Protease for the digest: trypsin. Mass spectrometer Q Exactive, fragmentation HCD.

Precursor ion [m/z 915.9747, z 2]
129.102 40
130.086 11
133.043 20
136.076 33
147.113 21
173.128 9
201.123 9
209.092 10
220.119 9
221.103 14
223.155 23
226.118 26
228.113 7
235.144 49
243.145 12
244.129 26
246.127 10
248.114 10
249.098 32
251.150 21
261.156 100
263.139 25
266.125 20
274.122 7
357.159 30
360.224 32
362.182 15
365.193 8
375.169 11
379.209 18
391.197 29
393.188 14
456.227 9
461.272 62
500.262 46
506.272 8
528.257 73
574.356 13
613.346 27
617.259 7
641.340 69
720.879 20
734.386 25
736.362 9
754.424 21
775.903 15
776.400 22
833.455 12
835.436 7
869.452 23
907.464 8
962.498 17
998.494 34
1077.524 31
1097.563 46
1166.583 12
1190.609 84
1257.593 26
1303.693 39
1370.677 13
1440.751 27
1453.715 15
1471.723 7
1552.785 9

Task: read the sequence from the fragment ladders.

Precursor record: m/z 915.9747 | charge 2+ | neutral mass 1829.935 Da.

y series (read from the C-terminus; start 19.018, water plus a proton):
y1 147.113: +128.095 = K
y2 261.156: +114.043 = N
y3 360.224: +99.068 = V
y4 461.272: +101.048 = T
y5 574.356: +113.084 = L/I
y6 734.386: +160.030 = C(+57.02)
y7 833.455: +99.069 = V
y8 962.498: +129.043 = E
y9 1077.524: +115.026 = D
y10 1190.609: +113.085 = L/I
y11 1303.693: +113.084 = L/I
y12 1440.751: +137.058 = H
Whole peptide (MH+) minus the last y ion: 390.19 = an unresolved gap

b series, read from the N-terminus, starting from a proton (1.007):
b2 263.139: +262.132 = a gap (could be V + Y, in either order)
b3 391.197: +128.058 = Q
b4 528.257: +137.060 = H
b5 641.340: +113.083 = L/I
b6 754.424: +113.084 = L/I
b7 869.452: +115.028 = D
b8 998.494: +129.042 = E
b9 1097.563: +99.069 = V
b10 1257.593: +160.030 = C(+57.02)
b11 1370.677: +113.084 = L/I
b12 1471.723: +101.046 = T
From the final b ion to the full peptide (MH+, water subtracted): 341.21 = an unresolved gap

Partial sequence: (262.132 Da)QHLLDEVC(cam)LTVNK. L = Leu or Ile.

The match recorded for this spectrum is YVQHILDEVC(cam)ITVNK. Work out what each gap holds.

- YV: calculated 262.132, observed 262.132
Calculated mass 1829.935 Da; observed 1829.935 Da.

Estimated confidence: 0.99
Labelled peaks: 129.10 -> y(1)-H2O; 130.09 -> y(1)-NH3; 133.04 -> immonium C(cam); 136.08 -> immonium Y; 147.11 -> y(1); 173.13 -> int TV-CO; 201.12 -> int TV; 223.16 -> int HI-CO; 235.14 -> a(2); 243.15 -> y(2)-H2O; 244.13 -> y(2)-NH3; 246.13 -> int C(cam)I-CO; 251.15 -> int HI; 261.16 -> y(2); 263.14 -> b(2); 266.13 -> int QH; 274.12 -> int C(cam)I; 357.16 -> int C(cam)IT-H2O; 360.22 -> y(3); 365.19 -> int VQH; 375.17 -> int C(cam)IT; 379.21 -> int QHI; 391.20 -> b(3); 461.27 -> y(4); 500.26 -> a(4); 528.26 -> b(4); 574.36 -> y(5); 613.35 -> a(5); 641.34 -> b(5); 720.88 -> y(12)^2+; 734.39 -> y(6); 736.36 -> b(12)^2+; 754.42 -> b(6); 775.90 -> y(13)-H2O^2+; 776.40 -> y(13)-NH3^2+; 833.46 -> y(7); 869.45 -> b(7); 907.46 -> prec-NH3^2+; 962.50 -> y(8); 998.49 -> b(8); 1077.52 -> y(9); 1097.56 -> b(9); 1190.61 -> y(10); 1257.59 -> b(10); 1303.69 -> y(11); 1370.68 -> b(11); 1440.75 -> y(12); 1453.72 -> b(12)-H2O; 1471.72 -> b(12); 1552.79 -> b(13)-H2O